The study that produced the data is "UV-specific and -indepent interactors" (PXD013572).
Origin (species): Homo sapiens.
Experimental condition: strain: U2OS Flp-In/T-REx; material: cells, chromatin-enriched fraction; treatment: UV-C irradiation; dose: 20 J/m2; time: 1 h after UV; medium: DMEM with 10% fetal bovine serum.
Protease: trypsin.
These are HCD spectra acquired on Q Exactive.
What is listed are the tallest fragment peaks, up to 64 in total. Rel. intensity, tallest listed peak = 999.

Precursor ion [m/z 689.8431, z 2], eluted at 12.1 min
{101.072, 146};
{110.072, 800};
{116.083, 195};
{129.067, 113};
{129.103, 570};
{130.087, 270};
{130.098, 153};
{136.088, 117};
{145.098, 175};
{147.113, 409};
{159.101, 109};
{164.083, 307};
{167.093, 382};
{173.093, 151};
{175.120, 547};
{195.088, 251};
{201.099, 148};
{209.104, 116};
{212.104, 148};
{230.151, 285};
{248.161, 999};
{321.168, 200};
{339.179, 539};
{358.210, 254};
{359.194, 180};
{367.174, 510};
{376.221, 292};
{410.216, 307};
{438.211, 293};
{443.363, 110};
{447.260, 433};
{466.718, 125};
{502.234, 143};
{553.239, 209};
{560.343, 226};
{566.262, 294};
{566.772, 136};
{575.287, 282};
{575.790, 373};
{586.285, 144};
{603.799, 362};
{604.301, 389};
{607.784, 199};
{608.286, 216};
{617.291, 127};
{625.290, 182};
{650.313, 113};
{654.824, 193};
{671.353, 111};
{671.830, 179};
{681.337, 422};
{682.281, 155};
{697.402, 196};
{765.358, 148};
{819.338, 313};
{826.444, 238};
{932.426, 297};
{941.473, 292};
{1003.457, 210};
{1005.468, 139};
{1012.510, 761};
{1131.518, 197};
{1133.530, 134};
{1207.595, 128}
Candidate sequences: {"ATGHADEHLAQTK": "almost certain, 99%"}
Modified residues: none
Chemical formula: C57H91N19O21
Calculated mass: 1377.6637 Da
Precursor mass error: +5.8 ppm
Intensity explained: 77%
Bonds covered: 11 of 12
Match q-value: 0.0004
Organism: Homo sapiens
Residues the ladder does not order: A1-T2
Assignments:
{101.072, 146} = immonium Q;
{110.072, 800} = immonium H;
{116.083, 195} = unknown;
{129.067, 113} = unknown;
{129.103, 570} = y1-H2O;
{130.087, 270} = y1-NH3;
{130.098, 153} = unknown;
{136.088, 117} = unknown;
{145.098, 175} = a2;
{147.113, 409} = y1;
{159.101, 109} = unknown;
{164.083, 307} = unknown;
{167.093, 382} = int GH-CO;
{173.093, 151} = b2;
{175.120, 547} = unknown;
{195.088, 251} = int GH;
{201.099, 148} = unknown;
{209.104, 116} = int HA;
{212.104, 148} = b3-H2O;
{230.151, 285} = y2-H2O;
{248.161, 999} = y2;
{321.168, 200} = unknown;
{339.179, 539} = a4;
{358.210, 254} = y3-H2O;
{359.194, 180} = y3-NH3;
{367.174, 510} = b4;
{376.221, 292} = y3;
{410.216, 307} = a5;
{438.211, 293} = b5;
{443.363, 110} = unknown;
{447.260, 433} = y4;
{466.718, 125} = b9 2+;
{502.234, 143} = b10 2+;
{553.239, 209} = b6;
{560.343, 226} = y5;
{566.262, 294} = b11 2+;
{566.772, 136} = y10-NH3 2+;
{575.287, 282} = y10 2+;
{575.790, 373} = y10 2+ isotope;
{586.285, 144} = unknown;
{603.799, 362} = y11 2+;
{604.301, 389} = y11 2+ isotope;
{607.784, 199} = b12-H2O 2+;
{608.286, 216} = b12-H2O 2+ isotope;
{617.291, 127} = unknown;
{625.290, 182} = unknown;
{650.313, 113} = unknown;
{654.824, 193} = unknown;
{671.353, 111} = unknown;
{671.830, 179} = unknown;
{681.337, 422} = unknown;
{682.281, 155} = b7;
{697.402, 196} = y6;
{765.358, 148} = unknown;
{819.338, 313} = b8;
{826.444, 238} = y7;
{932.426, 297} = b9;
{941.473, 292} = y8;
{1003.457, 210} = b10;
{1005.468, 139} = unknown;
{1012.510, 761} = y9;
{1131.518, 197} = b11;
{1133.530, 134} = unknown;
{1207.595, 128} = unknown